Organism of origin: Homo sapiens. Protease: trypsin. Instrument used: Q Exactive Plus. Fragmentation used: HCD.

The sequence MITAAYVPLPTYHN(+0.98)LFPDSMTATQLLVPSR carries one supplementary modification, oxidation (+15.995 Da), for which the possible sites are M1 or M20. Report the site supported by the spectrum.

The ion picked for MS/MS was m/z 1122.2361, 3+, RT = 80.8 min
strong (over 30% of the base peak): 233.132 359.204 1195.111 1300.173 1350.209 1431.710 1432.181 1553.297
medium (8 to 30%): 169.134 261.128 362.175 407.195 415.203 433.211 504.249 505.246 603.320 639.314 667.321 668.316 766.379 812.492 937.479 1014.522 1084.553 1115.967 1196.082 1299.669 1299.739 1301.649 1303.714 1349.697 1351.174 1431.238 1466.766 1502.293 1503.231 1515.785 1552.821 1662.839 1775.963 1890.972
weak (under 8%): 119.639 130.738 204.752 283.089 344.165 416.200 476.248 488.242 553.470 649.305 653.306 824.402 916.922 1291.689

Site: M1. Peptide: M(+15.99)ITAAYVPLPTYHN(+0.98)LFPDSMTATQLLVPSR. Ion evidence (y21^2 at 1195.111, y23^2 at 1300.173 and y25^2 at 1431.238) fits M1, not M20.

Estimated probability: 98%
Assigned peaks:
359.20	y3
812.49	y7
1303.71	y12
1515.79	y14
1662.84	y15
1775.96	y16
1890.97	y17
1014.52	y18^2
1195.11	y21^2
1300.17	y23^2
1349.70	y24^2
1431.24	y25^2
1466.77	y26^2
1502.29	y27^2
1552.82	y28^2
261.13	b2
362.18	b3
433.21	b4
504.25	b5
667.32	b6
766.38	b7
937.48	y17-NH3^2
344.17	b3-H2O
415.20	b4-H2O
603.32	b6-CH4SO
649.31	b6-H2O
233.13	a2
407.20	internal-TAAY
1350.21	y24^2+i